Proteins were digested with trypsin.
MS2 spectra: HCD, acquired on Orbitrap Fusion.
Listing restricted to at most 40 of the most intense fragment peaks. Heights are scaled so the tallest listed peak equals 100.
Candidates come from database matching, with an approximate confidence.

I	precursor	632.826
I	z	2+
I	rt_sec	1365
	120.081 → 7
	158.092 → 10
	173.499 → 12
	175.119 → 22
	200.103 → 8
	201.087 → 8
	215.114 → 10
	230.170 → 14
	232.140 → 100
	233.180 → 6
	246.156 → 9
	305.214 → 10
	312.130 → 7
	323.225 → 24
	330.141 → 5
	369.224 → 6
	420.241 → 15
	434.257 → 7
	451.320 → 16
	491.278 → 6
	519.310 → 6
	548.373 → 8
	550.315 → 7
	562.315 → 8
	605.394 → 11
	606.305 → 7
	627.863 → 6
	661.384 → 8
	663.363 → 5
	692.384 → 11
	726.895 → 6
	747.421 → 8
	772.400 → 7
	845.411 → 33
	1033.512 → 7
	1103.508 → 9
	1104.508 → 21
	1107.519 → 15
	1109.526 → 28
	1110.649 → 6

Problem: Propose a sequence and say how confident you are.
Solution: (tmtpro)-DVDLNGDGR
P(correct): 99%

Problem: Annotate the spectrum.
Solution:
y2: 232.14
y8: 845.41
y1: 175.12
b1: 420.24
y1-17: 158.09
intact tag: 305.21
y2-17: 215.11
b4: 747.42
b7: 1033.51
b2: 519.31
y3-17: 330.14

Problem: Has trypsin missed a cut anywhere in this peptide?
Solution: Zero missed sites.

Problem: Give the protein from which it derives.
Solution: Calcium-binding protein 1 (Cabp1, O88751), residues 278 to 286.